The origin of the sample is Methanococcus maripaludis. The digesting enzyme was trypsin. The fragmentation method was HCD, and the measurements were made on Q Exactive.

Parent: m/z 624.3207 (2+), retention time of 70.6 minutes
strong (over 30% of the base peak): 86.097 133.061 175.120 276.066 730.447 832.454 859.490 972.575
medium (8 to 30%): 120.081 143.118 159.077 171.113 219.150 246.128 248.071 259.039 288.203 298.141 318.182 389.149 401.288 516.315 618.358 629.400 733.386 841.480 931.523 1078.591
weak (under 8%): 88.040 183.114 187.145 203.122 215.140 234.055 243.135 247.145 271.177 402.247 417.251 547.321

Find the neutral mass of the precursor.
1246.627 Da = 2 × (m/z − 1.00728).

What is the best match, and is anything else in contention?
{"DC[Carbamidomethyl]IETLDIIR": "99%"}

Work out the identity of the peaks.
86.097 imm(L/I) | 88.040 a1 | 175.120 y1 | 187.145 TL-CO internal | 215.140 TL internal | 243.135 IE internal | 248.071 a2 | 271.177 y2-NH3 | 276.066 b2 | 288.203 y2 | 389.149 b3 | 401.288 y3 | 516.315 y4 | 629.400 y5 | 730.447 y6 | 841.480 y7-H2O | 859.490 y7 | 972.575 y8
Probably co-isolated: AVFVVDATGTIR, 2+, precursor 624.85. Ions: 171.113 b2 | 318.182 b3 | 417.251 b4 | 547.321 y5 | 618.358 y6 | 733.386 y7 | 832.454 y8 | 931.523 y9 | 1078.591 y10